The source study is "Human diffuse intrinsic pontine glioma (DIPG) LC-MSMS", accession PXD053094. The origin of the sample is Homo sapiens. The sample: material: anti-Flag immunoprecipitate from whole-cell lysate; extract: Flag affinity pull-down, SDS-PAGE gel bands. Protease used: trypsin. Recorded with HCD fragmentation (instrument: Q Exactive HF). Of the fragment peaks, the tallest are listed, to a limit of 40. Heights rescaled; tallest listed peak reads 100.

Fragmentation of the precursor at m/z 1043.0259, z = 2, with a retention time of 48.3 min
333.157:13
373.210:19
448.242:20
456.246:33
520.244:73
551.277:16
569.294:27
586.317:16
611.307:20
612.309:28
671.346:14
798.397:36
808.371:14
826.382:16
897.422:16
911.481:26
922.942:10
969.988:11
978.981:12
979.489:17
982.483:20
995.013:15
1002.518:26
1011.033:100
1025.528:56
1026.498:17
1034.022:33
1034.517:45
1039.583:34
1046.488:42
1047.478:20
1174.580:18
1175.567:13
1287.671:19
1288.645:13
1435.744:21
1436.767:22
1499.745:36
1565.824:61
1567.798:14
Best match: KLETNPDIKPSNVEPM[Oxidation]EK
Estimated confidence: high, 90%
Modifications: oxidation on M16; Chemical formula: C89H149N23O32S; Calculated mass: 2084.0460 Da; Mass error: -4.2 ppm; Neutral mass: 2084.037 Da
Fragment annotation: 520.244 y_4, 1046.488 y_9, 1174.580 y_10, 1287.671 y_11, 1499.745 y_13, 978.981 y_17 2+, 586.317 b_5, 798.397 b_7, 911.481 b_8, 1039.583 b_9, 1436.767 b_13, 1565.824 b_14, 969.988 b_17 2+, 456.246 y_4-CH4SO, 982.483 y_9-CH4SO, 1435.744 y_13-CH4SO, 569.294 b_5-NH3, 1011.033 parent-CH4SO 2+, 1034.022 parent-H2O 2+, 1034.517 parent-NH3 2+, 979.489 y_17 2+ 13C